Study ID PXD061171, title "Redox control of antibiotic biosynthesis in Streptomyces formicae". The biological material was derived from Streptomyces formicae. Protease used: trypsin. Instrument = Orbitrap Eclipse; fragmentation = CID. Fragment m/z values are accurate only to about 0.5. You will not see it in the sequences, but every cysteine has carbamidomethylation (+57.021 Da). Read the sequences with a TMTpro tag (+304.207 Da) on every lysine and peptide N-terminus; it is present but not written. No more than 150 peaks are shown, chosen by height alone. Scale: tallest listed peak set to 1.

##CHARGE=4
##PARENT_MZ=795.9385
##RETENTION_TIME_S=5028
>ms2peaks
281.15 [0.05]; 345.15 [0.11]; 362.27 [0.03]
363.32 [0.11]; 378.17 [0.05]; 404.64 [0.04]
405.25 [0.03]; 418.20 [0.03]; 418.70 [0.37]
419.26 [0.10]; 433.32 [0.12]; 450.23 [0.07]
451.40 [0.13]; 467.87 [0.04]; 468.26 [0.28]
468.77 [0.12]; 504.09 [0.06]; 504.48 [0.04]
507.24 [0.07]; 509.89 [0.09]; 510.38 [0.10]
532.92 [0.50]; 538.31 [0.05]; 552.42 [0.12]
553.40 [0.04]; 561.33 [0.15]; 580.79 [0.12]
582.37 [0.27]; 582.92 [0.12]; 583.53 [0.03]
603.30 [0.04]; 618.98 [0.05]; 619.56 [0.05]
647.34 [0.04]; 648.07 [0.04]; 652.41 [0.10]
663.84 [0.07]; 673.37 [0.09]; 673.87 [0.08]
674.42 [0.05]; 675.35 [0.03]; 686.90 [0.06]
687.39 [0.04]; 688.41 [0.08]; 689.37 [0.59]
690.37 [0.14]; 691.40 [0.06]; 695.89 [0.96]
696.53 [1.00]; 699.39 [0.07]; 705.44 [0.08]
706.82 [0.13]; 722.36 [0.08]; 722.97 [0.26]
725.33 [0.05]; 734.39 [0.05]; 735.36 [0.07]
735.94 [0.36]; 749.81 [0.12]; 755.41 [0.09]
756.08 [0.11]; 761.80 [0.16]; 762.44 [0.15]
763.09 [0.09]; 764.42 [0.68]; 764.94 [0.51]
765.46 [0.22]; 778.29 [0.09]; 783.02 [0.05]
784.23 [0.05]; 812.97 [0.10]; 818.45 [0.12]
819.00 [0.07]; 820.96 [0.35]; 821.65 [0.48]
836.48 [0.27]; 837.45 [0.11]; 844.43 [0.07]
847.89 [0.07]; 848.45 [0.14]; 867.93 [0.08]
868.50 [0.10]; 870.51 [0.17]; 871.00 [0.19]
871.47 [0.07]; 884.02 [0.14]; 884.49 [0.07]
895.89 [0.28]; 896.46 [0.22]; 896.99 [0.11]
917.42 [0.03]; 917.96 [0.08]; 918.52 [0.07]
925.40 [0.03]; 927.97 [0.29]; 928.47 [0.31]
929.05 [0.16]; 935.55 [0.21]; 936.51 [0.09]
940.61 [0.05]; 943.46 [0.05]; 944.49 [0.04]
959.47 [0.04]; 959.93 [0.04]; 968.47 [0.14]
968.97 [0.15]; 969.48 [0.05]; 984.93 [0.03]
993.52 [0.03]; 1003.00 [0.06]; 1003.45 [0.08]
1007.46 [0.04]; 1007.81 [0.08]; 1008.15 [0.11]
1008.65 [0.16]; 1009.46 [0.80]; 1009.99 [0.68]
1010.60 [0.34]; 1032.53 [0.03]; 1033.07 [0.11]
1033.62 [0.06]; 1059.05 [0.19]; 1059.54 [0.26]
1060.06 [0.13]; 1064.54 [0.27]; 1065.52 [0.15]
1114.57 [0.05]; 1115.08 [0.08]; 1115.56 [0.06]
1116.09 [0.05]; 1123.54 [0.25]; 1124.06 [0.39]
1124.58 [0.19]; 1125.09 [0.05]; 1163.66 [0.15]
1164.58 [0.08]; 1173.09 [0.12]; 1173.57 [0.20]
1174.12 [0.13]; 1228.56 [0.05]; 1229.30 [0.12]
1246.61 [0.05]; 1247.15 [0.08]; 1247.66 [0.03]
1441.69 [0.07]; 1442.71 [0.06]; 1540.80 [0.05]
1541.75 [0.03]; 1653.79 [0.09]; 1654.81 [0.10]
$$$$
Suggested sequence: GAQQFVEVYDVIHPTQPLESPRPLR
Est. probability: 90%
Molecular formula: C138[13C]7H227N37[15N]2O41; Precursor error: +6.2 ppm; Cleavages seen: 13 of 24; Species: Streptomyces formicae; Observed mass: 3179.725 Da
Labelled peaks:
- b1, 362.27
- y6^2, 363.32
- a2, 405.25
- b5^2, 418.70
- b2, 433.32
- y9^2 or b7^2, 532.92
- b3, 561.33
- y15^3, 580.79
- b4, 689.37
- b4 M+1, 690.37
- y12^2, 695.89
- y6, 725.33
- y13^2, 764.42
- b5-18 or b12-18^2, 818.45
- y14^2, 820.96
- b5, 836.48
- b5 M+1, 837.45
- y15^2, 871.00
- b13^2, 895.89
- b6-17, 918.52
- y16^2, 928.47
- b6, 935.55
- b6 M+1, 936.51
- y17^2, 1009.46
- b16^2 or y18^2, 1059.05
- y9 or b7, 1064.54
- y19^2, 1124.06
- b8, 1163.66
- b8 M+1, 1164.58
- y20^2, 1173.57
- y21^2, 1246.61
- b10, 1441.69
- b10 M+1, 1442.71
- b11, 1540.80
- b11 M+1, 1541.75
- b12, 1653.79
- b12 M+1, 1654.81